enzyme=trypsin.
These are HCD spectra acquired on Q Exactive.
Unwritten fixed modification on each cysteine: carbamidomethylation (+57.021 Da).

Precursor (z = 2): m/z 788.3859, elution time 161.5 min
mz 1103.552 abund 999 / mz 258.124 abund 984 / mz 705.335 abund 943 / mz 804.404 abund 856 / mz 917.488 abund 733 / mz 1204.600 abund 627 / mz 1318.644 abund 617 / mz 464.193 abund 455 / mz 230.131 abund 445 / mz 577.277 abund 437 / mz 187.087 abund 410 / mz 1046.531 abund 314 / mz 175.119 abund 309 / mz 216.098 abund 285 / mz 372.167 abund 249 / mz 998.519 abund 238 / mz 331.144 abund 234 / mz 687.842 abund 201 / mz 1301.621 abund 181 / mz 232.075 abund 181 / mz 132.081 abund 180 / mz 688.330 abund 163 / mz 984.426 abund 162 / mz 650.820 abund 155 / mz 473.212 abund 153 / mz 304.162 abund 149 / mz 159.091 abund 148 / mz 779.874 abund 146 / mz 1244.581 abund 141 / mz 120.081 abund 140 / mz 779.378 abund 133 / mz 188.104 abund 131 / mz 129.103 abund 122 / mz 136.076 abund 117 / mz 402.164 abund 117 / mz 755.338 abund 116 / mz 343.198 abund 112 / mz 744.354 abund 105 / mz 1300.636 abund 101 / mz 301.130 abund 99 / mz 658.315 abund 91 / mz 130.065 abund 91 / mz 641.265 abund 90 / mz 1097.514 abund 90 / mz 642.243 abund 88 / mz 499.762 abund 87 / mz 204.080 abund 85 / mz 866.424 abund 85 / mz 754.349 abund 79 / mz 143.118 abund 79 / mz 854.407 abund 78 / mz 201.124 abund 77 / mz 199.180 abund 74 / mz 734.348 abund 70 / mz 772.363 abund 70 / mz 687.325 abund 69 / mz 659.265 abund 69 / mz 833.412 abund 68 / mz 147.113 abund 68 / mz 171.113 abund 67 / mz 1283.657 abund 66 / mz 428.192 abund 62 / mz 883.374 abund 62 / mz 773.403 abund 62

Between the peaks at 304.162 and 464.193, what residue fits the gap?
The interval measures 160.031 and matches cysteine (C) with carbamidomethylation, residue mass 160.031.

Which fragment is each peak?
imm. W 159.091, y1 175.119, int. NT-CO 188.104, int. NT 216.098, a2 230.131, b2 258.124, int. WN 301.130, y2 304.162, b3 372.167, int. NTGE 402.164, y3 464.193, b4 473.212, y4 577.277, b6-H2O 641.265, y11-H2O²⁺ 650.820, y5-H2O 687.325, y5 705.335, y12-NH3²⁺ 744.354, b7-H2O 754.349, b7-NH3 755.338, b7 772.363, p-H2O²⁺ 779.378, p-NH3²⁺ 779.874, y6 804.404, b8-NH3 854.407, y7 917.488, y8 1046.531, y9 1103.552, y10 1204.600, y11-H2O 1300.636, y11-NH3 1301.621, y11 1318.644

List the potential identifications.
AWNTGELVQLCER (prob. 0.99)

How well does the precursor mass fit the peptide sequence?
Taking 788.3828 as the calculated m/z, the error equals +3.9 ppm.

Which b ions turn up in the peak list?
b2, b3, b4 and b7.

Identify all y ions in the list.
y1, y2, y3, y4, y5, y6, y7, y8, y9, y10 and y11.